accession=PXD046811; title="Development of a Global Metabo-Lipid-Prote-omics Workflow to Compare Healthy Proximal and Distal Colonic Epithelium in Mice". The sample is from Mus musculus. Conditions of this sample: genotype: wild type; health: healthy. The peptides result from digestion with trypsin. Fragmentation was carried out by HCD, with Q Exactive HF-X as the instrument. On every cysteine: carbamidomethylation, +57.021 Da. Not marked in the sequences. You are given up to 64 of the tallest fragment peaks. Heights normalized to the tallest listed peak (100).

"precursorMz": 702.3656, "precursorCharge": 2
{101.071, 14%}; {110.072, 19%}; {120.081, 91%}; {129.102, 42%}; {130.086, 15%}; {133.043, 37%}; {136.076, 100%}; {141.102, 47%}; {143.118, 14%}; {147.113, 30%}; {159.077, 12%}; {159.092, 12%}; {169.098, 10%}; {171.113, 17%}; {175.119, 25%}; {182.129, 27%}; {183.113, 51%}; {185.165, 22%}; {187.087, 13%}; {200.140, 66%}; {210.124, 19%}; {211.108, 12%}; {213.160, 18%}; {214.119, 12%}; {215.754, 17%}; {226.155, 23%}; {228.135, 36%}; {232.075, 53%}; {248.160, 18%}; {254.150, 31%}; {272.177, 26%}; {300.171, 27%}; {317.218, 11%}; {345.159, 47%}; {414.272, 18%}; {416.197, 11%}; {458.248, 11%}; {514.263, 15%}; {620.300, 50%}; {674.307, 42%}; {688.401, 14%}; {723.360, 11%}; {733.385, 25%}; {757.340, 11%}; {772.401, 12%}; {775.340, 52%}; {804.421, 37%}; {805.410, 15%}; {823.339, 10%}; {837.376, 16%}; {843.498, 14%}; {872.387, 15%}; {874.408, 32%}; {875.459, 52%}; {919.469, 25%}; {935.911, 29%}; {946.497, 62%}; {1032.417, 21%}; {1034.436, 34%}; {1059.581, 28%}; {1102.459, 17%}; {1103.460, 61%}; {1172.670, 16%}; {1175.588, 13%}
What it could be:
- ACLLAAALGTTGER (90%)
Modified residues: only the fixed ones
Monoisotopic mass: 1402.7238 Da
Precursor error: -5.1 ppm
Bonds covered: 8 of 13
Protein: Kelch repeat and BTB domain-containing protein 11 (Kbtbd11, Q8BNW9)
Protein positions: 300-313
Order taken from the database: A1-C2, G9-E13
Peak annotations:
| m/z | ion |
|---|---|
| 175.119 | y1 |
| 620.300 | y6 |
| 733.385 | y7 |
| 804.421 | y8 |
| 875.459 | y9 |
| 946.497 | y10 |
| 1059.581 | y11 |
| 1172.670 | y12 |
| 232.075 | b2 |
| 345.159 | b3 |
| 458.248 | b4 |
| 214.119 | AAA internal |
| 133.043 | imm(C(cam)) |